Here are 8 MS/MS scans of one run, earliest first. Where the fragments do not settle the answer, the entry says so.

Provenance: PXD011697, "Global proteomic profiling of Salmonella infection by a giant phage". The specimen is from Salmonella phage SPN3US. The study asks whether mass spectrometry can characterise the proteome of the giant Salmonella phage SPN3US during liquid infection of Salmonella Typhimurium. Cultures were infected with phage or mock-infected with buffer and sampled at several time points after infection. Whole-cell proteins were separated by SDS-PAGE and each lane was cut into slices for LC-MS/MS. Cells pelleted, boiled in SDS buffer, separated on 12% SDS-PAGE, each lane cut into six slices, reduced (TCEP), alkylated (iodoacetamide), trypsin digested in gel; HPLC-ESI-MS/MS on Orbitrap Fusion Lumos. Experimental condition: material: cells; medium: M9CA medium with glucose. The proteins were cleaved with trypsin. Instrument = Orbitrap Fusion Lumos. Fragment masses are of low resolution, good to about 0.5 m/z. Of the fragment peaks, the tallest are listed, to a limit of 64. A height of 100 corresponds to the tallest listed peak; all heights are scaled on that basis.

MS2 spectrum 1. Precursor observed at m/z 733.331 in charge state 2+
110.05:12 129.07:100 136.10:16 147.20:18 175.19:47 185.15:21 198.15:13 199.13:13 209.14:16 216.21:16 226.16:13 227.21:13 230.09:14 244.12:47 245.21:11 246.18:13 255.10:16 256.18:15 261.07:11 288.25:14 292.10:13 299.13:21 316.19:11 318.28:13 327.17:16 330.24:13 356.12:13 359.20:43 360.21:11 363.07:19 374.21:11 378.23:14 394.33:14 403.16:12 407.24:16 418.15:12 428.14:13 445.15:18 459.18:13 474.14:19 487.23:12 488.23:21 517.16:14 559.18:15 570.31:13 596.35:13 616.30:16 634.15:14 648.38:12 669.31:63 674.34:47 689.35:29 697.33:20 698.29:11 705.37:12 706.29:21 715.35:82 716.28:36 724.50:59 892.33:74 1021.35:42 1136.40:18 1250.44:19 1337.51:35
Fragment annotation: 175.19 [y1] | 198.15 [b2-H2O] | 199.13 [b2-NH3] | 216.21 [b2] | 288.25 [y2] | 316.19 [b6++] | 330.24 [b3] | 359.20 [y3] | 360.21 [y3 isotope] | 418.15 [y6++] | 428.14 [b4-NH3] | 445.15 [b4] | 488.23 [y4] | 669.31 [y11++] | 689.35 [y5-NH3] | 706.29 [y5] | 724.50 [precursor-H2O++] | 892.33 [y7] | 1021.35 [y8] | 1136.40 [y9] | 1250.44 [y10] | 1337.51 [y11]
First choice: KSNDEGEW[Dioxidation]EALR
Confidence in the match: highly likely
Elemental formula: C60H92N18O25
Explained intensity: 42%

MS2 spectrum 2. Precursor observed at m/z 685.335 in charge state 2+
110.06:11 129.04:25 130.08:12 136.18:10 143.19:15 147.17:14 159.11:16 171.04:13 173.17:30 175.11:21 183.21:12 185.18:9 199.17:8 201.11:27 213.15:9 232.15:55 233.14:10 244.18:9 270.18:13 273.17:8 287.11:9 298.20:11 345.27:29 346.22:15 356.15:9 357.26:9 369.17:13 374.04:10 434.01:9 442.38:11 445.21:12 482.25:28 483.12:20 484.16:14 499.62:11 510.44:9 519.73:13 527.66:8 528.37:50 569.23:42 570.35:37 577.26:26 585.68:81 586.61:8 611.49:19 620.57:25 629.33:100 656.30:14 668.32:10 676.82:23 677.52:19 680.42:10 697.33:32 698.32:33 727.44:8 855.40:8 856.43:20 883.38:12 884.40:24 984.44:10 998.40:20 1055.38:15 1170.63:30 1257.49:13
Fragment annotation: 110.06 [imm H] | 159.11 [imm W] | 173.17 [a2] | 175.11 [y1] | 201.11 [b2] | 232.15 [y2] | 287.11 [a3] | 298.20 [b3-NH3] | 345.27 [y3] | 442.38 [y7++] | 482.25 [y4] | 528.37 [y9++] | 569.23 [y5] | 585.68 [y10++] | 656.30 [b6-NH3] | 697.33 [y6] | 883.38 [y7] | 998.40 [y8] | 1055.38 [y9]
First choice: ISNGN[Deamidated]WQSHIGR
Confidence in the match: about even
Runners-up: ISN[Deamidated]GNWQSHIGR (less likely); ISNGNWQ[Deamidated]SHIGR (less likely)
The doubt is over which residue is modified.

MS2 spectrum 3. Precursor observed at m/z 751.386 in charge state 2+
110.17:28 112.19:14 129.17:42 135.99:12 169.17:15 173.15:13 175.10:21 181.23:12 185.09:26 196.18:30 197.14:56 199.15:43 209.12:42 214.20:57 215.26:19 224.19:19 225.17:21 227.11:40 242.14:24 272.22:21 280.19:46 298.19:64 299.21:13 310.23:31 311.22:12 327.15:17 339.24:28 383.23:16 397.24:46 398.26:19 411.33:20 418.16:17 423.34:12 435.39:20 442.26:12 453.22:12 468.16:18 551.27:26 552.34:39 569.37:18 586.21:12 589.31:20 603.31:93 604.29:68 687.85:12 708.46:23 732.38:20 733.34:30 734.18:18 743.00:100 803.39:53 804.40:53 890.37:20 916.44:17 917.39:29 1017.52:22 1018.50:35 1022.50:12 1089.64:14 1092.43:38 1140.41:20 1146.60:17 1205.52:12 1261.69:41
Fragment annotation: 135.99 [imm Y] | 175.10 [y1] | 214.20 [a2] | 224.19 [b2-H2O] | 225.17 [b2-NH3] | 242.14 [b2] | 339.24 [b3-H2O] | 397.24 [b4-NH3] | 418.16 [y3-NH3] | 435.39 [y3] | 468.16 [b5-NH3] | 569.37 [b6-NH3] | 586.21 [b6] | 603.31 [y5] | 732.38 [y6] | 803.39 [y7] | 916.44 [y8] | 1017.52 [y9] | 1146.60 [b12-H2O]
First choice: QLN[Deamidated]GATIAEPAPYR
Confidence in the match: highly likely
Elemental formula: C66H104N18O22
Explained intensity: 29%

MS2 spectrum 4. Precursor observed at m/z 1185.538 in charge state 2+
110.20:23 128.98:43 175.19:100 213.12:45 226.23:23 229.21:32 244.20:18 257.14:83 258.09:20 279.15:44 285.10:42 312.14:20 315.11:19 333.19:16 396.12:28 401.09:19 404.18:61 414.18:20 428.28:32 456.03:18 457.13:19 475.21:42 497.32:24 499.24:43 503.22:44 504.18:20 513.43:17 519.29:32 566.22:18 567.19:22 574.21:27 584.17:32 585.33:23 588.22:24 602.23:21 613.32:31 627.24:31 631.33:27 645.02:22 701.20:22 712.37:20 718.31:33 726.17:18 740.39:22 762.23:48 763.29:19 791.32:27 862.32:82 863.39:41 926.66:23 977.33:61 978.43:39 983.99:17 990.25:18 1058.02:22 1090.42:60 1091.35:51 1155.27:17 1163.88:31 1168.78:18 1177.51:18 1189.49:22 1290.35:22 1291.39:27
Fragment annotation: 175.19 [y1] | 229.21 [a2] | 257.14 [b2] | 404.18 [y3 or b3] | 503.22 [y4] | 504.18 [y4 isotope] | 519.29 [b4] | 631.33 [y5] | 762.23 [b6] | 763.29 [b6 isotope] | 791.32 [y6] | 862.32 [y7] | 863.39 [y7 isotope] | 926.66 [y16++] | 977.33 [y8] | 978.43 [y8 isotope] | 983.99 [y17++ or b17++] | 1090.42 [y9] | 1091.35 [y9 isotope] | 1189.49 [y10] | 1290.35 [y11]
First choice: [Delta:H(2)C(2)]-TEFDKDNGFTVLDAC[Carbamidomethyl]QVNDR
Confidence in the match: about even

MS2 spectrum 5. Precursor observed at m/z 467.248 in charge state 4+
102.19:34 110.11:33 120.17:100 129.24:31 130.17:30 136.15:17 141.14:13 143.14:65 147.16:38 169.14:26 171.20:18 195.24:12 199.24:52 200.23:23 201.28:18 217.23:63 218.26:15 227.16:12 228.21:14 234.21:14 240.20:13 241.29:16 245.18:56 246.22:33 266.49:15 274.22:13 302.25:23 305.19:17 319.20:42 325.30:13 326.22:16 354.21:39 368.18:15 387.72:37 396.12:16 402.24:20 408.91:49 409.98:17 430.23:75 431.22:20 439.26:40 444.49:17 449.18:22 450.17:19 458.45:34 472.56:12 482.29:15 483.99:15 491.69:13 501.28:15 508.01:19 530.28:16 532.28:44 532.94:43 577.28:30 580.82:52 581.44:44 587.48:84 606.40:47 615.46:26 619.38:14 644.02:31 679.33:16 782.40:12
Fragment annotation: 110.11 [imm H] | 120.17 [imm F] | 136.15 [imm Y] | 147.16 [y1] | 217.23 [a2] | 227.16 [b2-H2O] | 228.21 [y2-H2O] | 245.18 [b2] | 246.22 [y2] | 274.22 [a3] | 302.25 [b3] | 387.72 [y10+++] | 402.24 [a4 or b7++] | 430.23 [b4] | 431.22 [b4 isotope] | 482.29 [y4] | 483.99 [y8++] | 532.28 [y9++] | 577.28 [b5] | 580.82 [y10++] | 615.46 [b11-H2O++] | 619.38 [y5] | 782.40 [y6]
First choice: [Delta:H(2)C(2)]-AFGQFEPPALYHHVVK
Confidence in the match: highly likely
Explained intensity: 41%

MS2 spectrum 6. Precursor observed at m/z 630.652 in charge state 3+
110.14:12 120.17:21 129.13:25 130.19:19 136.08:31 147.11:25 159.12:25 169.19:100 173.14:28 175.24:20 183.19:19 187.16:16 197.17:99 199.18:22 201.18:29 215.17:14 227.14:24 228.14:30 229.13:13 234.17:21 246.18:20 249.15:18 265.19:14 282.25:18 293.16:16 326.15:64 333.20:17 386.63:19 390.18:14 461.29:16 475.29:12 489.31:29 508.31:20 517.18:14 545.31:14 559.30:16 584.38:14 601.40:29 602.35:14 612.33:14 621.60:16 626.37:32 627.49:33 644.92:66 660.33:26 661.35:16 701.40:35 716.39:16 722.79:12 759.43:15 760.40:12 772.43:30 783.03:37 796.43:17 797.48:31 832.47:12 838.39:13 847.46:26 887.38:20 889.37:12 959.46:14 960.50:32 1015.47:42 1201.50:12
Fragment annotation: 129.13 [y1-H2O] | 136.08 [imm Y] | 147.11 [y1] | 159.12 [imm W] | 169.19 [a2] | 197.17 [b2] | 234.17 [y2] | 326.15 [b3] | 333.20 [y3] | 461.29 [a4] | 489.31 [b4] | 508.31 [y10++] | 545.31 [y5] | 584.38 [b5-H2O] | 601.40 [y11++] | 644.92 [y12++] | 701.40 [y6] | 772.43 [y7] | 783.03 [y14++] | 847.46 [y15++ or a7] | 887.38 [y8] | 1015.47 [y10] | 1201.50 [y11]
First choice: [Delta:H(2)C(2)]-VAEYLSWGADARPDVSK
Confidence in the match: highly likely
Explained intensity: 51%

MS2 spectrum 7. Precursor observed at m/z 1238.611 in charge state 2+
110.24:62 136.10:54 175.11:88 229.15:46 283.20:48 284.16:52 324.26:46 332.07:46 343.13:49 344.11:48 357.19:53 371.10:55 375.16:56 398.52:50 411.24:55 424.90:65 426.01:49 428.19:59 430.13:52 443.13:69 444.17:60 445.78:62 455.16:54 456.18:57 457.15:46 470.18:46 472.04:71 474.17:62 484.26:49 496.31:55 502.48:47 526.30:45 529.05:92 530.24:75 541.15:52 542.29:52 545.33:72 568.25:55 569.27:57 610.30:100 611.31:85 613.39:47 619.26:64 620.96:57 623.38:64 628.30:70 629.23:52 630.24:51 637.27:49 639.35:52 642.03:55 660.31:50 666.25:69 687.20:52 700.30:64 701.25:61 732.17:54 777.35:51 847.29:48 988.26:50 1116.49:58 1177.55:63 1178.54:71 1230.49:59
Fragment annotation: 175.11 [y1] | 229.15 [b2] | 357.19 [b3] | 375.16 [y3] | 455.16 [b4-NH3] | 472.04 [b4] | 569.27 [b5] | 666.25 [b6] | 1178.54 [y11]
First choice: LDKDPPAFIGGADVGFEQGGEVTR at M+1
Confidence in the match: about even

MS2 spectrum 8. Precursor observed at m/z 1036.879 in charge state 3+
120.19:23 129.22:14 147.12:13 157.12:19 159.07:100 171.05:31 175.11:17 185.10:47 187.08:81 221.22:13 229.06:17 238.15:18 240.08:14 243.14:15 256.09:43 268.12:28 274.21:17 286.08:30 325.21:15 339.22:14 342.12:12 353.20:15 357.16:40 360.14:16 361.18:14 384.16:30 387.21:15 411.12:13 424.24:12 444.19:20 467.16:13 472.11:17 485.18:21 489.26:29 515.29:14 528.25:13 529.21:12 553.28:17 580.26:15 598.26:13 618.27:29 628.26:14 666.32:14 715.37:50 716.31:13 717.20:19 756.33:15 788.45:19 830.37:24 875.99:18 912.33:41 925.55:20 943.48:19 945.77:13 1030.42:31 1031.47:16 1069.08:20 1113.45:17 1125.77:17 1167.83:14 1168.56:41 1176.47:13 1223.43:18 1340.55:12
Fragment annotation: 120.19 [imm F] | 147.12 [y1] | 159.07 [a2] | 187.08 [b2] | 256.09 [b3-H2O] | 274.21 [b3] | 357.16 [b4-H2O] | 360.14 [y3] | 444.19 [a5] | 489.26 [y4] | 618.27 [y5] | 715.37 [b15++] | 788.45 [y7] | 875.99 [y15++] | 912.33 [y25+++] | 925.55 [y16++] | 1030.42 [y9] | 1031.47 [y9 isotope] | 1125.77 [y20++] | 1176.47 [y21++]
First choice: SVSTPSAQTLSSLVAFFNQLGK[Carbamidomethyl]AVEENVK
Confidence in the match: about even